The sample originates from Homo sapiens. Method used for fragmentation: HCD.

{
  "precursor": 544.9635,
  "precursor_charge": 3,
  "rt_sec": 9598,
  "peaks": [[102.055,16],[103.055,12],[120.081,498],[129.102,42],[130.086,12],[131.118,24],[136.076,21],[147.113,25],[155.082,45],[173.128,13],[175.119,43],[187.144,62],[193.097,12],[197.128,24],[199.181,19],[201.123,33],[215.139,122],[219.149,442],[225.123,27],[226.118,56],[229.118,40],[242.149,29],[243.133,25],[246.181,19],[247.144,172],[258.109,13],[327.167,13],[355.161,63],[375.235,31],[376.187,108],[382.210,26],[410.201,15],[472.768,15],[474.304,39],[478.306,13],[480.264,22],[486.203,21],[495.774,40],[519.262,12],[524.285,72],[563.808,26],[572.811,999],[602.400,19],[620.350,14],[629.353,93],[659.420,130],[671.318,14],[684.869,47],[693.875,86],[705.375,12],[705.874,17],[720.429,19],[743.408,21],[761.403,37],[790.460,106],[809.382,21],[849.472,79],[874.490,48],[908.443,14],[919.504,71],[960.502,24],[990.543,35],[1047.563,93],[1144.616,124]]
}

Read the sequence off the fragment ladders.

The neutral mass of the precursor (m/z 544.9635, 3+) is 1631.869 Da.

y series read C-terminus first; origin at water plus a proton (19.018):
y1 175.119: +156.101 = R
y3 375.235: +200.116 = a gap consistent with L/I + S, or T + V
y4 474.304: +99.069 = V
y5 602.400: +128.096 = K
y6 659.420: +57.020 = G
y7 790.460: +131.040 = M
y8 919.504: +129.044 = E
y9 990.543: +71.039 = A
y10 1047.563: +57.020 = G
y11 1144.616: +97.053 = P
MH+ exceeds the last y ion by 488.26, corresponding to a gap, not read here

b-ion ladder, read starting at the N-terminus, from a single proton (1.007):
b2 247.144: +246.137 = a gap consistent with F + V
b3 376.187: +129.043 = E

b 376.187 plus y 1144.616 differs from the neutral mass plus two protons by 113.08 = L/I

What the steps support is (246.137 Da)ELPGAEMGKV(200.116 Da)R; they leave the rest open. Each L may be isoleucine.

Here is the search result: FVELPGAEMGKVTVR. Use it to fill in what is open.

Gap 246.137 -> FV (246.137)
Gap 200.116 -> TV (200.116)
Calculated mass 1631.871 Da; observed 1631.869 Da.

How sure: secure
Peak assignments: [(102.055, "imm(E)"), (120.081, "imm(F)"), (155.082, "internal-PG"), (173.128, "internal-VT-CO"), (175.119, "y1"), (201.123, "internal-VT"), (215.139, "internal-EL-CO"), (219.149, "a2"), (225.123, "internal-EL-H2O"), (226.118, "internal-PGA"), (229.118, "internal-VE"), (243.133, "internal-EL"), (247.144, "b2"), (258.109, "internal-GAE"), (355.161, "internal-PGAE"), (375.235, "y3"), (376.187, "b3"), (474.304, "y4"), (486.203, "internal-PGAEM"), (495.774, "y9++"), (524.285, "y10++"), (563.808, "y11-H2O++"), (572.811, "y11++"), (602.400, "y5"), (620.350, "y12-H2O++"), (629.353, "y12++"), (659.420, "y6"), (684.869, "y13-H2O++"), (693.875, "y13++"), (743.408, "y14++"), (790.460, "y7"), (919.504, "y8"), (990.543, "y9"), (1047.563, "y10"), (1144.616, "y11")]